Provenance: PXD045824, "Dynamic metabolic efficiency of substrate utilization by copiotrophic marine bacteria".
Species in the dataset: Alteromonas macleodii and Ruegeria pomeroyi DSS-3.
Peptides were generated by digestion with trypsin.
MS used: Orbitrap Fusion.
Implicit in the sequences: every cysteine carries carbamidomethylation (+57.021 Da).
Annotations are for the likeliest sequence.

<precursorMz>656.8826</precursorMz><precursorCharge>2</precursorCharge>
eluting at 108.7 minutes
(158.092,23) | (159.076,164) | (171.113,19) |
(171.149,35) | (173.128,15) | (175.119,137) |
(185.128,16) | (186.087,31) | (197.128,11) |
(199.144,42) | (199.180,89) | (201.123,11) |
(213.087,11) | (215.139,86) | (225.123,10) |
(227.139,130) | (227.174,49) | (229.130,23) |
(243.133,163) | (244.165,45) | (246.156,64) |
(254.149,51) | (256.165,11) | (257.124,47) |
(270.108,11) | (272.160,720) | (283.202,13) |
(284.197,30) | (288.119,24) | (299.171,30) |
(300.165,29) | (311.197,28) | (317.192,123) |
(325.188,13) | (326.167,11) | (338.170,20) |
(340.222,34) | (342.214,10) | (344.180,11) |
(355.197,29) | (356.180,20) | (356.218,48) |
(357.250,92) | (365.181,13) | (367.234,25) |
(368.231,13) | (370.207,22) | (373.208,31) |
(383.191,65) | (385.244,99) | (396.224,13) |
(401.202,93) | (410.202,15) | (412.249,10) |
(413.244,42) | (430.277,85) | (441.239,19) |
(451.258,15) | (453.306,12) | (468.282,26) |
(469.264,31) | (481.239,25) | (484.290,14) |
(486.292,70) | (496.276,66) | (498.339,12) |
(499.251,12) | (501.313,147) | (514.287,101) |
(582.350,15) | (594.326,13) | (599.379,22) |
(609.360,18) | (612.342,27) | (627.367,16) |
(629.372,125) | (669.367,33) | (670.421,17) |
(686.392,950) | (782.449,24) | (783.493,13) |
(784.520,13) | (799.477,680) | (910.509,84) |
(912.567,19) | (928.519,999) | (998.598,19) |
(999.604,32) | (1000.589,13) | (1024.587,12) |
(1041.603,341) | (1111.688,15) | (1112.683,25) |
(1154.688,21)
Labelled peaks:
928.52 y9
686.39 y7
272.16 b3
799.48 y8
1041.60 y10
159.08 b2
243.13 internal-IE
501.31 y5
175.12 y1
629.37 y6
317.19 y3
514.29 b5
385.24 b4
357.25 a4
199.18 internal-LI-CO
215.14 internal-IE-CO
430.28 y4
910.51 y9-H2O
486.29 a5
496.28 b5-H2O
246.16 y2
254.15 b3-H2O
227.17 internal-LI
356.22 internal-LIE
257.12 internal-GQA
244.17 a3
669.37 y7-NH3
186.09 internal-GQ
299.17 internal-LGQ
284.20 internal-GLI
300.17 y3-NH3
612.34 y6-NH3
367.23 b4-H2O
782.45 y8-NH3
229.13 y2-NH3
158.09 y1-NH3
370.21 internal-LGQA
599.38 a6
1154.69 y11
171.11 internal-GL
609.36 b6-H2O
185.13 internal-AL
627.37 b6
484.29 y5-NH3
256.17 internal-ALA
225.12 internal-IE-H2O
Candidate peptides:
  TGLIELGQALAAR [99%]
Modified residues: none
Monoisotopic mass: 1311.7510 Da
Precursor mass error: -0.3 ppm
Intensity explained: 84%
Bonds covered: 11 of 12
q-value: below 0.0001
Measured neutral mass: 1311.751 Da
Order not fixed by the main ion series: T1-G2